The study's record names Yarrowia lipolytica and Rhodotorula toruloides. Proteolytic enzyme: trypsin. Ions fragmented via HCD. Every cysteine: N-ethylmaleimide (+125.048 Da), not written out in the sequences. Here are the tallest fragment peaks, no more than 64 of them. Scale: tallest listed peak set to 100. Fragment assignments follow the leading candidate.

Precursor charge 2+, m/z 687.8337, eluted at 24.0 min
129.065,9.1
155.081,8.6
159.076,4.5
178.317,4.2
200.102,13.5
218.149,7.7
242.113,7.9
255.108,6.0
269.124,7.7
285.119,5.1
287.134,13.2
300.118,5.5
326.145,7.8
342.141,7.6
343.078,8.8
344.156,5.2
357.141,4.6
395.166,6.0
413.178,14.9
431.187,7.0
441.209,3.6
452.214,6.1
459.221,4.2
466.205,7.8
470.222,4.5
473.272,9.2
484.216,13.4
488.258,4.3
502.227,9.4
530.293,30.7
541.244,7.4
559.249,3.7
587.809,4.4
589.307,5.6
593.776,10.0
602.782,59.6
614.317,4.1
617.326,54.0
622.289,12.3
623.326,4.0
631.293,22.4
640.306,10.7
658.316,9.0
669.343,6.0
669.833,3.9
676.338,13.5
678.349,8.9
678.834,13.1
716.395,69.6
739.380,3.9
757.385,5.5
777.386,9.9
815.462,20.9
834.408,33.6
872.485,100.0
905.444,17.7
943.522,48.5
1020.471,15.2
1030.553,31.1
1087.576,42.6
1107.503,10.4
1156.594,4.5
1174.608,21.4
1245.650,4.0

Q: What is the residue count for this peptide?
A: 16 residues in total.

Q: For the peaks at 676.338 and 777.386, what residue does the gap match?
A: The difference is 101.048, which corresponds to threonine (T), residue mass 101.048.

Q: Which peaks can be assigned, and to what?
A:
* 488.258 = y6+
* 589.307 = y7+
* 676.338 = y8+
* 777.386 = y9+
* 834.408 = y10+
* 905.444 = y11+
* 1020.471 = y12+
* 1107.503 = y13+
* 602.782 = y14++
* 631.293 = y15++
* 470.222 = b5+
* 502.227 = y12-NH3++
* 593.776 = y14-H2O++
* 622.289 = y15-H2O++
* 452.214 = b5-H2O+
* 678.834 = precursor-H2O++
* 200.102 = internal AGA
* 242.113 = internal GPS
* 287.134 = internal TGAG
* 300.118 = internal PSD
* 357.141 = internal GPSD

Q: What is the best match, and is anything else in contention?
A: LGPSDAGTSTGAGAGR
Match confidence: confident, 99%

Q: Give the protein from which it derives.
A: BY PROTMAP: gi|472584899|gb|EMS22474.1| transcription regulator [Rhodosporidium toruloides NP11] gi|647400966|emb|CDR46857.1| RHTO0S13e02608g1_1 [Rhodosporidium toruloides] (FGENESH: predicted gene_16.165, A0A0K3CQM7, Rhodotorula toruloides), residues 510 to 525; it is shared, with other genes numbering 3.